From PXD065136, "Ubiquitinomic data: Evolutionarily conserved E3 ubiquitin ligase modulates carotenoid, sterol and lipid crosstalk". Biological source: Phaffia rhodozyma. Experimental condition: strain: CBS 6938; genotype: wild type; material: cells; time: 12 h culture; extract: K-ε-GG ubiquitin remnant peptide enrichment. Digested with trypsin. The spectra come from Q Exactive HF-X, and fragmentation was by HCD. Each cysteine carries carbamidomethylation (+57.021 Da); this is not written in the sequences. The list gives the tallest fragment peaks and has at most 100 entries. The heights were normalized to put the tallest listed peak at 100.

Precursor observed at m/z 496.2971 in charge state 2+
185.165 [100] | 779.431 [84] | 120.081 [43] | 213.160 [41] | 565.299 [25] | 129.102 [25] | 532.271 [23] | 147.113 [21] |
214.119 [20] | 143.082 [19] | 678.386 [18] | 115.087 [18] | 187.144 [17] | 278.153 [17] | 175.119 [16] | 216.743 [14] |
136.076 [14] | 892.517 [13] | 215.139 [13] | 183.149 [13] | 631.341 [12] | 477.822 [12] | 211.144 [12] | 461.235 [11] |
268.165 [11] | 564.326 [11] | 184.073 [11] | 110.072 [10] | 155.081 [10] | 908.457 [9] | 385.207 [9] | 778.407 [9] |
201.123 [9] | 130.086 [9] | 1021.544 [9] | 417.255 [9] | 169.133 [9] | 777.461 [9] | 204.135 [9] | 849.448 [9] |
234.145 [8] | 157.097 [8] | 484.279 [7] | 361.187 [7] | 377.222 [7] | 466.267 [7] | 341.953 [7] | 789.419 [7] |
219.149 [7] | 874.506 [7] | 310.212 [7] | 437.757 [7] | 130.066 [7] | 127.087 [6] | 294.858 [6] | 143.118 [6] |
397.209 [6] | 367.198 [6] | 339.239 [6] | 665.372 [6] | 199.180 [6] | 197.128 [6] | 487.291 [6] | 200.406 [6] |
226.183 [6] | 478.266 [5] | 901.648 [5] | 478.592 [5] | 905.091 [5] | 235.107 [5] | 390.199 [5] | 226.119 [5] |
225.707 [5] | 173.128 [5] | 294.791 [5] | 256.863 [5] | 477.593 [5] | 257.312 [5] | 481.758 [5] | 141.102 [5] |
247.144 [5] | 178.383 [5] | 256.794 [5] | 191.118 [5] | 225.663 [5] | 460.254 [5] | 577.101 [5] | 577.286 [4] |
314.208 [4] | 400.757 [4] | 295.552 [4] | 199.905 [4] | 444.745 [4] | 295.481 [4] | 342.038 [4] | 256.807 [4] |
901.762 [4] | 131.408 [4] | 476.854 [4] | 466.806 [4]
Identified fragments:
y1: 147.113
y2: 278.153
y3: 377.222
y4: 478.266
y5: 565.299
y6: 678.386
y7: 779.431
y8: 892.517
b2: 213.160
b3: 314.208
y1-H2O: 129.102
y1-NH3: 130.086
y4-H2O: 460.254
y8-H2O: 874.506
y8-H2O++: 437.757
a2: 185.165
precursor-H2O++: 487.291
Top hit: VLTLSTVMK [0.99]
Elemental formula: C44H82N10O13S | Theoretical neutral mass: 990.5784 Da | Mass error: +1.3 ppm | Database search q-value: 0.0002 | Protein: Vigilin (A0A0F7SKU2) | Organism: Phaffia rhodozyma | Measured neutral mass: 990.580 Da | Order not shown by the fragments: none